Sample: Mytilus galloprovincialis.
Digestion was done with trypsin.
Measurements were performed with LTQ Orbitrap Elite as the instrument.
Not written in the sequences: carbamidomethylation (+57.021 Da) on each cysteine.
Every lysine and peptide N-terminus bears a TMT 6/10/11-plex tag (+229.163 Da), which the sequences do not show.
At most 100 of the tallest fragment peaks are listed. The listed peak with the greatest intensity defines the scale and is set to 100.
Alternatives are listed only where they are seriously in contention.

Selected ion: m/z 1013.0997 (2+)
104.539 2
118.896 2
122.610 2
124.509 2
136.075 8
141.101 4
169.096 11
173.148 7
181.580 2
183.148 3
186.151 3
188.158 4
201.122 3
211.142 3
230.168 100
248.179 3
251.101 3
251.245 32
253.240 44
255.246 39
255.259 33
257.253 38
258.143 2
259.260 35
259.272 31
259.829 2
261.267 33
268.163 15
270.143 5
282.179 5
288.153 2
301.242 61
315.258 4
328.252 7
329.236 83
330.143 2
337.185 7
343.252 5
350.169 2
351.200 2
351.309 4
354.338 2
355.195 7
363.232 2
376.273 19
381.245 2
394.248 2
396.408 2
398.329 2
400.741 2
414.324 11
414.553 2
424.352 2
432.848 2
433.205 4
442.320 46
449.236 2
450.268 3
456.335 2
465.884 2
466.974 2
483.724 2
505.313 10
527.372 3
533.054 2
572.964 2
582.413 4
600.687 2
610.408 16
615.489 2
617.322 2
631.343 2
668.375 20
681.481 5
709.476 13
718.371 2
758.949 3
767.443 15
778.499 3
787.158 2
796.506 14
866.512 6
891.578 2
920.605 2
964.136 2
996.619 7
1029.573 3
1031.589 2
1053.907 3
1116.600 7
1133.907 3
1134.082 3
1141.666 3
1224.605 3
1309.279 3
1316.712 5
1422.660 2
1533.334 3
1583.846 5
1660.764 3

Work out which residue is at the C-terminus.
K (lysine).

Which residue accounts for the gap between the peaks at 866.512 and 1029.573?
The separation is 163.061, consistent with tyrosine (Y) at residue mass 163.063.

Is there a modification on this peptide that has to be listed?
Negative.

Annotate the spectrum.
y1+ +K 376.273
y2+ +E 505.313
y3+ +Y 668.375
y4+ +V 767.443
y5+ +V 866.512
y6+ +Y 1029.573
y7+ +S 1116.600
y9+ +SI 1316.712
b1+ +V 329.236
b2+ +L 442.320
b4+ +PA 610.408
b5+ +V 709.476
b6+ +S 796.506
b8+ +IS 996.619
b6-H2O+ 778.499
b7-H2O+ 891.578
b9-H2O+ 1141.666
a1+ 301.242
a2+ 414.324
a4+ 582.413
a5+ 681.481
int. AVS 258.143
int. PAV 268.163
int. SIS-H2O 270.143
int. LPA 282.179
int. SIS 288.153
int. SYV 350.169
int. PAVS 355.195
int. LPAV 381.245
int. SYVV 449.236
immonium Y 136.075
intact tag 230.168

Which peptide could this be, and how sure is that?
VLPAVSISYVVYEK
ID confidence: confident

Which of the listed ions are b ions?
b1, b2, b4, b5, b6 and b8.

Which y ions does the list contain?
y1, y2, y3, y4, y5, y6, y7 and y9.

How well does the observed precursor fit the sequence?
The calculated m/z is 1013.1055, so the error is -5.7 ppm.